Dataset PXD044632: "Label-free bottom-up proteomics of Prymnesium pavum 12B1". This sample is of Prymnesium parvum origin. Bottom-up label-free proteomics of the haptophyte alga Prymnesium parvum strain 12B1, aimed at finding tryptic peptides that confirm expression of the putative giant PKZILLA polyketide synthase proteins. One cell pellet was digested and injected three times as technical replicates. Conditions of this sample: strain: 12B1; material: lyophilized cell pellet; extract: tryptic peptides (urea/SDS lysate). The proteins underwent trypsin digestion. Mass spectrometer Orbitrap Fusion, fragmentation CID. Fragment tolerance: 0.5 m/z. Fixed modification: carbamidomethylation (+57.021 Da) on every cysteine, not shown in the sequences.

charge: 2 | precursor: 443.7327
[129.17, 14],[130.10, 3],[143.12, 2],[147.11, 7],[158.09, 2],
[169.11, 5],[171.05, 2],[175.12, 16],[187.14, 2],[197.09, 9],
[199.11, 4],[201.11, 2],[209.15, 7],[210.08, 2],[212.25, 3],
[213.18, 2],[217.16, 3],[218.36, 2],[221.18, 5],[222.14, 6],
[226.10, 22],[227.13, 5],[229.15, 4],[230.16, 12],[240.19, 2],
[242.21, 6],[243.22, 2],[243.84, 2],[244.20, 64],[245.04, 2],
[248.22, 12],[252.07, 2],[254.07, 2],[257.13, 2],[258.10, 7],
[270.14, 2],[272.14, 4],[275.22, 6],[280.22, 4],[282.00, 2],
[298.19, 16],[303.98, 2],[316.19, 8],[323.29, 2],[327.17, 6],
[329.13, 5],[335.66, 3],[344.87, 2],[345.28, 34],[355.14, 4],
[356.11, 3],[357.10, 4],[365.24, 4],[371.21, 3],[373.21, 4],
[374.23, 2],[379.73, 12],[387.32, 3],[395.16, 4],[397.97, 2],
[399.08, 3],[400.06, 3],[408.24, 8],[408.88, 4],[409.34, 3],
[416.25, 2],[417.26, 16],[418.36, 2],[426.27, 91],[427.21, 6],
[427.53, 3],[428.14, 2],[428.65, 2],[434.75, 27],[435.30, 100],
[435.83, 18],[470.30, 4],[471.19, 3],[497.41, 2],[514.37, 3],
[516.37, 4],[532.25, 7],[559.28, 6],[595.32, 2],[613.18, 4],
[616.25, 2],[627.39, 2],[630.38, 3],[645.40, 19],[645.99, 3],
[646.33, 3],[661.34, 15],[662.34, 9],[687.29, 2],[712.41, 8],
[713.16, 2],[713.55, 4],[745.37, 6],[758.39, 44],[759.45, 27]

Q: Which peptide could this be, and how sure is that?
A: KPEDIER
Chance of being right: 0.99
Close rivals: none close

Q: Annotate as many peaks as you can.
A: 758.39 [y6], 759.45 [y6+i], 434.75 [precursor-18^2], 226.10 [b2], 175.12 [y1], 417.26 [y3], 661.34 [y5], 379.73 [y6^2], 712.41 [b6], 532.25 [y4], 209.15 [b2-17], 327.17 [a3], 355.14 [b3], 470.30 [b4], 418.36 [y3+i], 158.09 [y1-17]

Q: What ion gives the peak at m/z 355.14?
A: m/z 355.14 is assigned as b3, that is, the first 3 residues (KPE), charge 1+.

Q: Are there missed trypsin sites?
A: Count: 0.